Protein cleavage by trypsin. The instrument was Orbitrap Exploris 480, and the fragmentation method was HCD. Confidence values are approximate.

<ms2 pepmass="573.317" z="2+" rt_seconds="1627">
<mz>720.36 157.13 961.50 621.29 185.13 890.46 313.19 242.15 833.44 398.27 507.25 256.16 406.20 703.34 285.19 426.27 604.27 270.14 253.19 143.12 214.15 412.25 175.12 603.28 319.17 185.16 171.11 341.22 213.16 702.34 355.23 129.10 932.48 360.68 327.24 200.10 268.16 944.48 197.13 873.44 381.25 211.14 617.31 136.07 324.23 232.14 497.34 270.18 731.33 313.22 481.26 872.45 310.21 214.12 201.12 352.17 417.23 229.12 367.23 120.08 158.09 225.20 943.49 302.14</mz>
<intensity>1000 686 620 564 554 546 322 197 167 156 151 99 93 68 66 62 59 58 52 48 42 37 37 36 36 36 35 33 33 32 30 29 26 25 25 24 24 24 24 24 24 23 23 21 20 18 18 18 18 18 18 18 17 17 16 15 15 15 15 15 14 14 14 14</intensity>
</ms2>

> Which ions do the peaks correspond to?
175.12 (y(1) +R) | 232.14 (y(2) +G) | 319.17 (y(3) +S) | 406.20 (y(4) +S) | 507.25 (y(5) +T) | 621.29 (y(6) +N) | 720.36 (y(7) +V) | 360.68 (y(7)^2) | 833.44 (y(8) +I) | 417.23 (y(8)^2) | 890.46 (y(9) +G) | 961.50 (y(10) +A) | 481.26 (y(10)^2) | 185.13 (b(2) +AL) | 256.16 (b(3) +A) | 313.19 (b(4) +G) | 426.27 (b(5) +I) | 158.09 (y(1)-NH3) | 302.14 (y(3)-NH3) | 603.28 (y(6)-H2O) | 604.27 (y(6)-NH3) | 702.34 (y(7)-H2O) | 703.34 (y(7)-NH3) | 352.17 (y(7)-NH3^2) | 872.45 (y(9)-H2O) | 873.44 (y(9)-NH3) | 943.49 (y(10)-H2O) | 944.48 (y(10)-NH3) | 157.13 (a(2)) | 285.19 (a(4)) | 398.27 (a(5)) | 143.12 (internal GI-CO) | 171.11 (internal GI) | 185.16 (internal IV-CO) | 213.16 (internal IV) | 214.12 (internal VN) | 242.15 (internal LAG) | 270.18 (internal GIV) | 341.22 (internal AGIV) | 355.23 (internal LAGI)

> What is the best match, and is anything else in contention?
ALAGIVNTSSGR
Match confidence: 99%

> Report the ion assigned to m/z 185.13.
The peak at m/z 185.13 comes from b(2), that is, the first 2 residues (AL), charge 1+.

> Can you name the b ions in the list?
b2, b3, b4 and b5.

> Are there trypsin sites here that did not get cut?
None were missed.